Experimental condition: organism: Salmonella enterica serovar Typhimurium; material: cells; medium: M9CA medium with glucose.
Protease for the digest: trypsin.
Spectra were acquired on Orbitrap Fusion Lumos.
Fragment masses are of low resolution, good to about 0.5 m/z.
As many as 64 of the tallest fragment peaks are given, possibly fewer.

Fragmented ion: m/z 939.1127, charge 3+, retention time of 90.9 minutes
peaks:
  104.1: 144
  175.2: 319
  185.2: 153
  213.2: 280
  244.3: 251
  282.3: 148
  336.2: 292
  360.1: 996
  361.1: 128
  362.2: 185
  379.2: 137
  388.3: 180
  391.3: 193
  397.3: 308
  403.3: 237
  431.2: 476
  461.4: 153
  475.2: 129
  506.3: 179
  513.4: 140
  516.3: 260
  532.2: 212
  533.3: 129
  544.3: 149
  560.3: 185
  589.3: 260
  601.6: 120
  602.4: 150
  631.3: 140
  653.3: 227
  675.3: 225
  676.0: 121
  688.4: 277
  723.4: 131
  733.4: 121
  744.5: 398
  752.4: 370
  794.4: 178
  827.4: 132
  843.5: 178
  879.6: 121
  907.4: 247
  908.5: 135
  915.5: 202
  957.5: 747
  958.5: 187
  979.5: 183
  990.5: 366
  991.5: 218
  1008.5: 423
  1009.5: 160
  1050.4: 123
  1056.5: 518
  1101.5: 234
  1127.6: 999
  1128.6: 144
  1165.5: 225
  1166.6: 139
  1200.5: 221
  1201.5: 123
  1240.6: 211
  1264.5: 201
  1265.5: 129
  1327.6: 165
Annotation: 244.3 [y2] | 653.3 [y5] | 752.4 [y6] | 979.5 [y8] | 1050.4 [y9] | 1165.5 [y10] | 1264.5 [y11] | 560.3 [b5] | 723.4 [b6] | 794.4 [b7] | 907.4 [b8] | 1008.5 [b9] | 990.5 [b9-H2O] | 675.3 [b12-H2O++] | 532.2 [a5] | 104.1 [Imm-M] | 908.5 [b8 M+1] | 991.5 [b9-H2O M+1] | 1009.5 [b9 M+1] | 1166.6 [y10 M+1] | 1265.5 [y11 M+1]
First choice: YPLADYALTPDM[Oxidation]AIVDANLVM[Dioxidation]DMPK
Confidence: possible
Other contenders: YPLADYALTPDM[Oxidation]AIVDANLVMDM[Dioxidation]PK (possible)